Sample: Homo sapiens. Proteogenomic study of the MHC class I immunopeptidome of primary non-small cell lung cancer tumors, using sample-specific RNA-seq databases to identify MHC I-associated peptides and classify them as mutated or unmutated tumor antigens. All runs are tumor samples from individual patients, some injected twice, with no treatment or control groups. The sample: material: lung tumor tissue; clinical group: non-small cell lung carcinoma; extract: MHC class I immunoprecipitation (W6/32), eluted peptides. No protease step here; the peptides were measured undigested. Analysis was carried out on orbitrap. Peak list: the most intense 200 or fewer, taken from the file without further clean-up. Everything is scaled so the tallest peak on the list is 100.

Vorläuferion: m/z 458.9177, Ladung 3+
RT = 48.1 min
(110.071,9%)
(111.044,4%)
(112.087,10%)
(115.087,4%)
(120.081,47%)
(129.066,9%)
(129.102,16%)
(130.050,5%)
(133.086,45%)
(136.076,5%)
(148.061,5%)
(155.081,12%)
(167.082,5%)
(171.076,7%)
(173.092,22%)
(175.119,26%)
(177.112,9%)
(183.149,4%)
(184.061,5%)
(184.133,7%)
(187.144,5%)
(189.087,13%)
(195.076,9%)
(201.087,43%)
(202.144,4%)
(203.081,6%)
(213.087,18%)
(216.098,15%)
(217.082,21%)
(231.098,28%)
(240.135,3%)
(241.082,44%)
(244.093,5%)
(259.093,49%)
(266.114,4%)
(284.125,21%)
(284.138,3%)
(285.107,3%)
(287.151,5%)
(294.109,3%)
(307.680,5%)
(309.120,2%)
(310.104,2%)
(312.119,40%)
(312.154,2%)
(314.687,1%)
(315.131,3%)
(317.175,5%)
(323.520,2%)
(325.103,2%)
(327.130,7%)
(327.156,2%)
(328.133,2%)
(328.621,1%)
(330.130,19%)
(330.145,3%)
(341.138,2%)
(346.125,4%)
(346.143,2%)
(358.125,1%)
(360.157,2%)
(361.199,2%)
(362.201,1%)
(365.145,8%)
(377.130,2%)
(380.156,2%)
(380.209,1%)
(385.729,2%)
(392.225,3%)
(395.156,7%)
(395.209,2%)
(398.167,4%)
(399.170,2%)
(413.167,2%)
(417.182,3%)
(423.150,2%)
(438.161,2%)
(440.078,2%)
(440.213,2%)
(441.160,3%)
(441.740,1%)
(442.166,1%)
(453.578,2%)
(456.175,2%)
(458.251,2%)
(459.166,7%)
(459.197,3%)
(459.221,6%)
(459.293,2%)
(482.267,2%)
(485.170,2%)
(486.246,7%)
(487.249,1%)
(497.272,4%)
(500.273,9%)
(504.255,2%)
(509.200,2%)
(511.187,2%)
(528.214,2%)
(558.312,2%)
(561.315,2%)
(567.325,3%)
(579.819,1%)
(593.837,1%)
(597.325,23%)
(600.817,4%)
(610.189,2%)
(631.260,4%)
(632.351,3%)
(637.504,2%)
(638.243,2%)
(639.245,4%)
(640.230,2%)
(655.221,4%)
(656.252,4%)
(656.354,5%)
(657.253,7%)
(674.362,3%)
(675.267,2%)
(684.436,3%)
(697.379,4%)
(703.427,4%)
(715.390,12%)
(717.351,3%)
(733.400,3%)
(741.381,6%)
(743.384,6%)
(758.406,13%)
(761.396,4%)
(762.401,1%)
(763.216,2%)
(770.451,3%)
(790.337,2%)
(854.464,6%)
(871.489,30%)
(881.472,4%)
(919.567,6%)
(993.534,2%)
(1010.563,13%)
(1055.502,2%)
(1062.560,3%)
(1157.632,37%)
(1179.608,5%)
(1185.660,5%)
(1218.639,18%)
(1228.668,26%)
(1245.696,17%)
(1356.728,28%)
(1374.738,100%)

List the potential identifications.
1. EAFRLGSPWRR | 99%

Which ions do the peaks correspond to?
immonium R-NH3	112.087
immonium F	120.081
a2	173.092
y1	175.119
b2	201.087
y4^2	307.680
b3-H2O	330.145
y9^3	392.225
b4-H2O	486.246
b4-H2O iso1	487.249
y3-NH3	500.273
b4	504.255
y4-NH3	597.325
b10^2	600.817
b6-H2O	656.354
b6	674.362
a7	733.400
y6-NH3	741.381
b7-H2O	743.384
y6	758.406
b7	761.396
b7 iso1	762.401
y7-NH3	854.464
y7	871.489
y8-NH3	1010.563
y9-NH3	1157.632
y10-NH3	1228.668
y10	1245.696
precursor	1374.738